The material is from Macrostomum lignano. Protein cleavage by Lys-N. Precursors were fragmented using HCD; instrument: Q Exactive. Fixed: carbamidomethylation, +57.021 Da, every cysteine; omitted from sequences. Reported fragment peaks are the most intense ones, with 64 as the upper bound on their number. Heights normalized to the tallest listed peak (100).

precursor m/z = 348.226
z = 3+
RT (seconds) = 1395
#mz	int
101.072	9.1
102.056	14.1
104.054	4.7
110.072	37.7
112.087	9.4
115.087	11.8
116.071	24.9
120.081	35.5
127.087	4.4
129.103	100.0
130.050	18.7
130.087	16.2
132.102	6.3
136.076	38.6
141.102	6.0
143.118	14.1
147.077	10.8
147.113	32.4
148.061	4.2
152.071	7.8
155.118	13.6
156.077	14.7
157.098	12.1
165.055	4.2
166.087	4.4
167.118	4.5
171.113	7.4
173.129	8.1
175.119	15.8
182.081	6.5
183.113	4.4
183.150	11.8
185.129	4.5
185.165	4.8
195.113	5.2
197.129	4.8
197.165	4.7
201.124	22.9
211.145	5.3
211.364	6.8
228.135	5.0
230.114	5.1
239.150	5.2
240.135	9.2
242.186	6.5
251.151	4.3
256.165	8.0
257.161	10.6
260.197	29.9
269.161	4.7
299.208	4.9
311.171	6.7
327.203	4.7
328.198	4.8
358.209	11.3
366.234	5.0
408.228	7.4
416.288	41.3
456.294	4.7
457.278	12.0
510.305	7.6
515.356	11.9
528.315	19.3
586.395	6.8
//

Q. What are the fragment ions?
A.
147.113	y1 +K
260.197	y2 +I
416.288	y4 +GV
515.356	y5 +V
586.395	y6 +A
257.161	b2 +KQ
358.209	b3 +T
457.278	b4 +V
528.315	b5 +A
129.103	y1-H2O
130.087	y1-NH3
242.186	y2-H2O
239.150	b2-H2O
240.135	b2-NH3
510.305	b5-H2O
228.135	AVG internal
256.165	VGV internal
327.203	VAVG internal
101.072	Imm-Q

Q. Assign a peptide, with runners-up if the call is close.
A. KQTVAVGVIK
Estimated probability: 99%

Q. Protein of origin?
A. Elongation factor 1-alpha (A0A1I8GGZ6), residues 437 to 446 (other genes whose proteins hold it: 5).